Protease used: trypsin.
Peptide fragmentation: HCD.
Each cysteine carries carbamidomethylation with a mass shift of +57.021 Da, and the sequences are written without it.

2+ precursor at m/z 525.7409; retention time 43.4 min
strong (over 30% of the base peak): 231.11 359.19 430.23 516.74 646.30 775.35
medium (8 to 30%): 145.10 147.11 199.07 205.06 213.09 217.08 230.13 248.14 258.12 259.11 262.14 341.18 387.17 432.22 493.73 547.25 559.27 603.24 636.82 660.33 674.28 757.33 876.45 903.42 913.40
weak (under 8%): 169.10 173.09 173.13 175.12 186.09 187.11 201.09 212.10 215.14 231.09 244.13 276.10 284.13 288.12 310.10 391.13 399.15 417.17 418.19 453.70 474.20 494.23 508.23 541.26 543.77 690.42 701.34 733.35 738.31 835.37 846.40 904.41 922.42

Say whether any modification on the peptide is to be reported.
The answer is no.

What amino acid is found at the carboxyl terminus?
K, lysine.

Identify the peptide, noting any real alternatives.
QFESEAPDK
Confidence: high, 99%

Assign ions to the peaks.
147.11 is y1 | 262.14 is y2 | 359.19 is y3 | 430.23 is y4 | 559.27 is y5 | 646.30 is y6 | 775.35 is y7 | 922.42 is y8 | 244.13 is y2-H2O | 341.18 is y3-H2O | 541.26 is y5-H2O | 757.33 is y7-H2O | 904.41 is y8-H2O | 258.12 is b2-H2O | 259.11 is b2-NH3 | 387.17 is b3-H2O | 474.20 is b4-H2O | 603.24 is b5-H2O | 674.28 is b6-H2O | 248.14 is a2 | 516.74 is p-H2O++ | 169.10 is AP internal | 173.09 is EA-CO internal | 199.07 is ES-H2O internal | 201.09 is EA internal | 213.09 is PD internal | 217.08 is ES internal | 284.13 is APD internal | 288.12 is SEA internal
Looks chimeric with: M[+15.9949]GADIDAEGR, charge 2, m/z 525.73; its peaks: 175.12 is y1 | 205.06 is b2 | 276.10 is b3 | 391.13 is b4 | 432.22 is y4 | 547.25 is y5 | 660.33 is y6 | 846.40 is y8 | 903.42 is y9